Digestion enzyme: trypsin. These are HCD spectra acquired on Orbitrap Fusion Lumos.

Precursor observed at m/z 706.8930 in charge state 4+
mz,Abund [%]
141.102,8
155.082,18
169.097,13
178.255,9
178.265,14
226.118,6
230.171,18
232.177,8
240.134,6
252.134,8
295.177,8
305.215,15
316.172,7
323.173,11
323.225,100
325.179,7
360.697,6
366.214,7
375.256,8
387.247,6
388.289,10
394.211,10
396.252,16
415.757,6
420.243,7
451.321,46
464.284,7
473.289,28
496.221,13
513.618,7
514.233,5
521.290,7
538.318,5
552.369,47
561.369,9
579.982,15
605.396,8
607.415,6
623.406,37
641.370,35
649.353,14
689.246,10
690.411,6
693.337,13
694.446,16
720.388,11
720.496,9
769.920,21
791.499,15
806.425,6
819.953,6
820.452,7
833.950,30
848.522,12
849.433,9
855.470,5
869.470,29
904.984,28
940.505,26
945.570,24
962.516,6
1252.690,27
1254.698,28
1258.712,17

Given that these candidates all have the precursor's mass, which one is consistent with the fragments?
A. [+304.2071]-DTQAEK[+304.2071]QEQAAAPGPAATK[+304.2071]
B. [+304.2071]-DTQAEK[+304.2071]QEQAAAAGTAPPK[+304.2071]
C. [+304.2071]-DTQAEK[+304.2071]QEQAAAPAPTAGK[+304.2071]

[+304.2071]-DTQAEK[+304.2071]QEQAAAPGPAATK[+304.2071], labeled A.

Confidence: strong
Fragment ions: {"552.37": "y2", "451.32": "y1", "623.41": "y3", "641.37": "b6 2+", "833.95": "b9 2+", "869.47": "b10 2+", "473.29": "y7 2+", "904.98": "b11 2+", "940.51": "b12 2+", "945.57": "y7", "769.92": "b8 2+", "155.08": "internal PG", "694.45": "y4", "396.25": "y5 2+", "305.22": "cleaved tag", "791.50": "y5", "649.35": "b3", "169.10": "internal AP", "848.52": "y6", "323.17": "internal APGP", "720.39": "b4", "394.21": "internal PGPAA", "849.43": "b5", "561.37": "internal K[+304.2071]Q", "141.10": "internal AP-CO", "252.13": "internal PGP", "605.40": "y3-H2O", "521.29": "b2", "420.24": "b1", "464.28": "y7-H2O 2+", "240.13": "internal AAP", "690.41": "internal EK[+304.2071]Q", "226.12": "internal APG", "387.25": "y5-H2O 2+", "415.76": "y6-H2O 2+"}